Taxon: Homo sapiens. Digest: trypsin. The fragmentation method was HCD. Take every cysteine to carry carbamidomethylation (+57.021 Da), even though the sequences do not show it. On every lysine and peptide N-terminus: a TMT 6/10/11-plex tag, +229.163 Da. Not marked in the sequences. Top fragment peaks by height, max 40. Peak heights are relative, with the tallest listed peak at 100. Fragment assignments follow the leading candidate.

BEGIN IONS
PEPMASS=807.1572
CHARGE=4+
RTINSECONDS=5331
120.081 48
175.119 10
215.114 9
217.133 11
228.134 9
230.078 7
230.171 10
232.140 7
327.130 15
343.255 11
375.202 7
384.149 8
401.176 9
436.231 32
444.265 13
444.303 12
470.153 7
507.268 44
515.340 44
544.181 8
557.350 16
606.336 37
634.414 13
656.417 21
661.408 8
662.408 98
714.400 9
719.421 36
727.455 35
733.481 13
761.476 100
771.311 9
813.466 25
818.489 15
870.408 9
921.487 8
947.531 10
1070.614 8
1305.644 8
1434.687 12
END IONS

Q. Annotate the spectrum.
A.
175.12,y1
232.14,y2
436.23,y4
507.27,y5
606.34,y6
719.42,y7
818.49,y8
947.53,y9
1305.64,y12
1434.69,y13
343.26,b1
444.30,b2
515.34,b3
662.41,b4
761.48,b5
215.11,y2-NH3
634.41,a4
733.48,a5
228.13,internal LN
230.08,internal ND
327.13,internal PND
375.20,internal LNF
384.15,internal PNDG
544.18,internal PNDGC
120.08,F immonium
230.17,whole tag

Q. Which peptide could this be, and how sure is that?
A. ITAFVPNDGCLNFIEENDEVLVAGFGR
Chance of being right: 99%
Could also be: none found